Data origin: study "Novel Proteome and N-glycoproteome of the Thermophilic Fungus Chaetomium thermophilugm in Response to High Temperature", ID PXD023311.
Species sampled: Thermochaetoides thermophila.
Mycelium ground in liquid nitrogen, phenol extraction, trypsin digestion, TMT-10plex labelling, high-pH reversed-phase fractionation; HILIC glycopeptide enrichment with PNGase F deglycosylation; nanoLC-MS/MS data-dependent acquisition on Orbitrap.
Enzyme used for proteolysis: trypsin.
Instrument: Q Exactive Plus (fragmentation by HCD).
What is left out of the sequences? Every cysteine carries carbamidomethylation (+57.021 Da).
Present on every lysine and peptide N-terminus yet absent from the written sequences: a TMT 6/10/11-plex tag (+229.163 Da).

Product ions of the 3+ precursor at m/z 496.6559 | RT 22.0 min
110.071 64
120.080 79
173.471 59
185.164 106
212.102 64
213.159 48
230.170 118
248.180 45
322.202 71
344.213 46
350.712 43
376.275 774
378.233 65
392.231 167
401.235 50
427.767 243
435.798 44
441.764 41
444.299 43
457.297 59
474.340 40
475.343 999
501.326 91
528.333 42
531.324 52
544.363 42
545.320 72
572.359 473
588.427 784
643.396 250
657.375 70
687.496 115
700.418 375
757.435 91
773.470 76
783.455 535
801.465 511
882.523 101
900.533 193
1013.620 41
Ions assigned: int. VL-CO at 185.16, int. VL at 213.16, whole tag at 230.17, y1+ at 376.28, b2+ at 444.30, y2+ at 475.34, b3+ at 501.33, a4+ at 544.36, b4+ at 572.36, y3+ at 588.43, b5+ at 643.40, y4+ at 687.50, b6+ at 700.42, a7+ at 773.47, b7-H2O+ at 783.46, b7+ at 801.47, b8-H2O+ at 882.52, b8+ at 900.53, b9+ at 1013.62
Peptide call: TIGAAGTVLVK
ID confidence: 0.99
Other candidates: n/a
Formula: C62[13C]8H124N14[15N]2O18
Precursor error: -2.0 ppm
Explained intensity: 79%
Cleavages seen: 9 of 10
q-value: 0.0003
Protein match: Beta-glucosidase cel3A (CTHT_0046670, G0S9P9)
Residues: 417-427
Protein's organism: Chaetomium thermophilum
Observed mass: 1486.946 Da